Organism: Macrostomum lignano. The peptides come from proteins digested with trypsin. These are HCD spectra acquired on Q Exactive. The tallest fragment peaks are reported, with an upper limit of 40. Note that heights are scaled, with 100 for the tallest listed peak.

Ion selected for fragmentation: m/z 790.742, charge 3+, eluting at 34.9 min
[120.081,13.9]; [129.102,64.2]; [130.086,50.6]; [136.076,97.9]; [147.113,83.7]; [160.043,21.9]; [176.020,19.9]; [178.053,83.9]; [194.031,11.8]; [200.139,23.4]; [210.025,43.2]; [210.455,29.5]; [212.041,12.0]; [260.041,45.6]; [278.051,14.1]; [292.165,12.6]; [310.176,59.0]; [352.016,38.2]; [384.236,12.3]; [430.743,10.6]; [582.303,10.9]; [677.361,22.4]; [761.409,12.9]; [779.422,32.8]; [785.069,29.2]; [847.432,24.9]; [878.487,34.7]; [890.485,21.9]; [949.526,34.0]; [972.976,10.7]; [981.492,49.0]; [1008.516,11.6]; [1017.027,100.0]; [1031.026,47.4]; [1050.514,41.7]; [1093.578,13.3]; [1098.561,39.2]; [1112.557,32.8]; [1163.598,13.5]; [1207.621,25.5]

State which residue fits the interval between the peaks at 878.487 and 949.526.
Subtraction gives 71.039, which matches the residue mass of alanine (A) (71.037).

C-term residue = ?
That is lysine (K).

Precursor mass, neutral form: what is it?
2369.204 Da; that is (m/z − 1.00728) times 3.

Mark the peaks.
147.113: y(1) +K, 310.176: y(2) +Y, 677.361: y(6), 890.485: y(8) +GR, 1050.514: y(9) +C(cam), 1163.598: y(10) +L, 582.303: y(10)^2, 384.236: b(3) +NIR, 779.422: b(6) +FFT, 878.487: b(7) +V, 949.526: b(8) +A, 1093.578: b(10) +SG, 1207.621: b(11) +N, 847.432: b(15)^2, 981.492: b(18)^2 +PGN, 1031.026: b(19)^2 +V, 1112.557: b(20)^2 +Y, 129.102: y(1)-H2O, 130.086: y(1)-NH3, 292.165: y(2)-H2O, 761.409: b(6)-H2O, 430.743: b(7)-H2O^2, 972.976: b(18)-NH3^2, 200.139: a(2), 785.069: precursor-NH3^3, 120.081: immonium F, 136.076: immonium Y

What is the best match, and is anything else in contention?
NIRFFTVASGNLC(cam)GRPGNVYK
Assignment confidence: confident, 99%
Runners-up: none

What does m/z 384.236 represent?
m/z 384.236 is b(3): the first 3 residues (NIR), charge 1+.